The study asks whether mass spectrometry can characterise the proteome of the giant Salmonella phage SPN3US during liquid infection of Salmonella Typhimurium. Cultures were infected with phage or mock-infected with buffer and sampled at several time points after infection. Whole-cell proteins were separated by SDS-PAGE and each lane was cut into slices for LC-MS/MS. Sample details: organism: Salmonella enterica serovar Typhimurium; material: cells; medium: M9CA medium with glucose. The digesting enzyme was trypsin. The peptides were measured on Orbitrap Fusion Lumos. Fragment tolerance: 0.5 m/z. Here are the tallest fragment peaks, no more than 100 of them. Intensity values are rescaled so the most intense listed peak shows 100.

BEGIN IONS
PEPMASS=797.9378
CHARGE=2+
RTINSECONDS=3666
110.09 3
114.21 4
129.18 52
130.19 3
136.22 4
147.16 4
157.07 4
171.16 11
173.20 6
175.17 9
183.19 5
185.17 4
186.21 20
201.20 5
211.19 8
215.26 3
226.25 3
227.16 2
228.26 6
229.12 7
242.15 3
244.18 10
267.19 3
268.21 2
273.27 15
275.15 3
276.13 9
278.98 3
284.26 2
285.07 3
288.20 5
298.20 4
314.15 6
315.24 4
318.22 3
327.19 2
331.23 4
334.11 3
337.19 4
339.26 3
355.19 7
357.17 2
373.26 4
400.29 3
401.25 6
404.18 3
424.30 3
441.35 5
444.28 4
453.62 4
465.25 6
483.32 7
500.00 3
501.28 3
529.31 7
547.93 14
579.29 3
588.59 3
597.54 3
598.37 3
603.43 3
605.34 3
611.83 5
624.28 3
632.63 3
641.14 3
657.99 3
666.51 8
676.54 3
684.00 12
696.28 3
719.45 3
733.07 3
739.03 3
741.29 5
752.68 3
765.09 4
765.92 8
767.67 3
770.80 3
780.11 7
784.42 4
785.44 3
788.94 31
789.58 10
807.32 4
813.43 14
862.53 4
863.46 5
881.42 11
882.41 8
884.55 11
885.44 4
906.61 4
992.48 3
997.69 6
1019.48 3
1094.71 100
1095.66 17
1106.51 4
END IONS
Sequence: [+42.0106]-ADSGKPLAFHQLIR
How sure: fair, 80%
Close rivals: something else (speculative, 20%)
Ion assignments: [(110.09, "imm(H)"), (175.17, "y1"), (201.20, "a2"), (211.19, "b2-H2O"), (229.12, "b2"), (298.20, "b3-H2O"), (355.19, "b4-H2O"), (373.26, "b4"), (401.25, "y3"), (483.32, "b5-H2O"), (501.28, "b5"), (529.31, "y4"), (547.93, "y9++"), (598.37, "b6"), (666.51, "y5"), (684.00, "y12++"), (788.94, "precursor-H2O++"), (813.43, "y6"), (884.55, "y7"), (885.44, "y7 13C"), (997.69, "y8"), (1094.71, "y9"), (1095.66, "y9 13C")]